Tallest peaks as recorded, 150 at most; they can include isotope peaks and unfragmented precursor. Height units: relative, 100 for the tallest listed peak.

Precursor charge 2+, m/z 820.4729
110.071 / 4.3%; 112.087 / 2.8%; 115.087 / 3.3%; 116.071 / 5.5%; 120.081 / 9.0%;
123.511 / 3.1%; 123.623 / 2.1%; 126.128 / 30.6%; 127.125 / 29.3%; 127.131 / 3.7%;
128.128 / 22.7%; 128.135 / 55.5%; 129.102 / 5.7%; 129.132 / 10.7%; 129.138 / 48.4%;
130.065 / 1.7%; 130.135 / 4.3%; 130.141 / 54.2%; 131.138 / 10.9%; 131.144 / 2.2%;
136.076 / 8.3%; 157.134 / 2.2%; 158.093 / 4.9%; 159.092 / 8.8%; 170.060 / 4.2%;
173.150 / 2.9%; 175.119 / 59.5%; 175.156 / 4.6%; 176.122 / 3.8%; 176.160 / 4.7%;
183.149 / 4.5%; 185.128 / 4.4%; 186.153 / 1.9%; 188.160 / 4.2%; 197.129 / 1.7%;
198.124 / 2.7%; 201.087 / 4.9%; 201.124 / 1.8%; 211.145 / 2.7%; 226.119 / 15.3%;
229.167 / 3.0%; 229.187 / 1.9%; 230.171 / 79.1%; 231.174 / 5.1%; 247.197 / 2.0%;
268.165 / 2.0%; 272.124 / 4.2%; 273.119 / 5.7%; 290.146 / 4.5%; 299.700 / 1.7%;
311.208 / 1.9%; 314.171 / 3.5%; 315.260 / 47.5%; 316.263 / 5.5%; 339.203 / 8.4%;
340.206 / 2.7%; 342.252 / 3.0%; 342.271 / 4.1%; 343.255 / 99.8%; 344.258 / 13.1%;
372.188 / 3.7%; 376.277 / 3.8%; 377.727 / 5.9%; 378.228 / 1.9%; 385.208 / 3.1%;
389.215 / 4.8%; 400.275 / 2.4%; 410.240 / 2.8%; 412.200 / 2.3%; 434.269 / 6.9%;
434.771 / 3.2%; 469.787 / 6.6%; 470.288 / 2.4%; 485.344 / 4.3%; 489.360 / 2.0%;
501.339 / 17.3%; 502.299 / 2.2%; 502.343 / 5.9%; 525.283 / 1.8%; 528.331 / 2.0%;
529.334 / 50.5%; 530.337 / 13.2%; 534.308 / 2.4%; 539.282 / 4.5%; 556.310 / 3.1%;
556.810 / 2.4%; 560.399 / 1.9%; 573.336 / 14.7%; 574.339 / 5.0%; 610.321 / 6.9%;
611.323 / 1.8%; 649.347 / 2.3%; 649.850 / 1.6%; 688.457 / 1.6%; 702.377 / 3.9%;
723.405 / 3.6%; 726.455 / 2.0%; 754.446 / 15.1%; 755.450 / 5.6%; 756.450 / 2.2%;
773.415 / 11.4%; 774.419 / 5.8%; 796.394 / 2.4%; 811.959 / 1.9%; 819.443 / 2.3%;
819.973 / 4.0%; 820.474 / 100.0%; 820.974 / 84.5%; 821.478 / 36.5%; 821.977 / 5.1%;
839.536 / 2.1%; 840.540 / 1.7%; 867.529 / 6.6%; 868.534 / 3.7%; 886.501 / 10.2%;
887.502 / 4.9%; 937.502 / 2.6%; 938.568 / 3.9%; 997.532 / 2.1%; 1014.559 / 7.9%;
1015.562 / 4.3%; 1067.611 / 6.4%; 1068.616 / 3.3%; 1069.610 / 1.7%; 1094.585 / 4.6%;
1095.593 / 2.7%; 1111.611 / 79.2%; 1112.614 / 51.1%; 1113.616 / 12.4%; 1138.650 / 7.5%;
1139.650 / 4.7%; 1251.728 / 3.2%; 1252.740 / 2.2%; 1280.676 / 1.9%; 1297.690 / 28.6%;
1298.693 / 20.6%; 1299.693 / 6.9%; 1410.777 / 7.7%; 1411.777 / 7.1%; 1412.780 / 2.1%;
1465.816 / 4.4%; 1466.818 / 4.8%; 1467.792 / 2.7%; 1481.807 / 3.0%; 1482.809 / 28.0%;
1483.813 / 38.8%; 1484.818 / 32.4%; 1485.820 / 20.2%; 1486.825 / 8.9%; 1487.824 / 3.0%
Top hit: [TMT6plex]-LWPQIAEAIVDR
Confidence: very strong
Calculated monoisotopic mass: 1638.9296 Da | Precursor mass error: +1.0 ppm | Explained intensity: 82% | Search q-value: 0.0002 | From protein: Cobalt-precorrin-5B C(1)-methyltransferase (cbiD, Q31RU7) | Position in protein: 312-323 | Residues the ladder does not order: none
Peak assignments: {"175.119": "y_1+", "290.146": "y_2+", "389.215": "y_3+", "502.299": "y_4+", "573.336": "y_5+", "702.377": "y_6+", "773.415": "y_7+", "886.501": "y_8+", "1014.559": "y_9+", "1111.611": "y_10+", "556.310": "y_10++", "1297.690": "y_11+", "649.347": "y_11++", "343.255": "b_1+", "529.334": "b_2+", "754.446": "b_4+", "867.529": "b_5+", "938.568": "b_6+", "1067.611": "b_7+", "1138.650": "b_8+", "1251.728": "b_9+", "1465.816": "b_11+", "158.093": "y_1-NH3+", "273.119": "y_2-NH3+", "372.188": "y_3-NH3+", "997.532": "y_9-NH3+", "1094.585": "y_10-NH3+", "1280.676": "y_11-NH3+", "315.260": "a_1+", "501.339": "a_2+", "726.455": "a_4+", "839.536": "a_5+", "811.959": "precursor-NH3++", "820.474": "precursor++", "157.134": "internal IA-CO", "185.128": "internal IA", "198.124": "internal PQ-CO", "201.087": "internal AE", "226.119": "internal PQ", "272.124": "internal AEA", "314.171": "internal IAE", "339.203": "internal PQI", "385.208": "internal IAEA", "410.240": "internal PQIA", "412.200": "internal WPQ", "525.283": "internal WPQI", "539.282": "internal PQIAE", "610.321": "internal PQIAEA", "112.087": "imm. R-NH3", "159.092": "imm. W", "230.171": "whole tag", "126.128": "reporter", "127.125": "reporter", "127.131": "reporter", "128.128": "reporter", "128.135": "reporter", "129.132": "reporter", "129.138": "reporter", "130.135": "reporter", "130.141": "reporter", "131.138": "reporter", "131.144": "reporter", "176.122": "y_1+ M+1", "231.174": "whole tag M+1", "316.263": "a_1+ M+1", "340.206": "internal PQI M+1", "344.258": "b_1+ M+1", "502.343": "a_2+ M+1", "530.337": "b_2+ M+1", "556.810": "y_10++ M+1", "574.339": "y_5+ M+1", "611.323": "internal PQIAEA M+1", "649.850": "y_11++ M+1", "755.450": "b_4+ M+1", "756.450": "b_4+ M+2", "774.419": "y_7+ M+1", "820.974": "precursor++ M+1", "821.478": "precursor++ M+2", "821.977": "precursor++ M+3", "840.540": "a_5+ M+1", "868.534": "b_5+ M+1", "887.502": "y_8+ M+1", "1015.562": "y_9+ M+1", "1068.616": "b_7+ M+1", "1069.610": "b_7+ M+2", "1095.593": "y_10-NH3+ M+1", "1112.614": "y_10+ M+1", "1113.616": "y_10+ M+2", "1139.650": "b_8+ M+1", "1252.740": "b_9+ M+1", "1298.693": "y_11+ M+1", "1299.693": "y_11+ M+2", "1466.818": "b_11+ M+1"}

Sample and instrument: Species of origin: Synechococcus elongatus PCC 7942 = FACHB-805. Recorded for this sample: strain: PCC 7942; time: dawn; extract: soluble supernatant fraction. Proteins were digested with trypsin. Instrument = Orbitrap Fusion Lumos; fragmentation = HCD.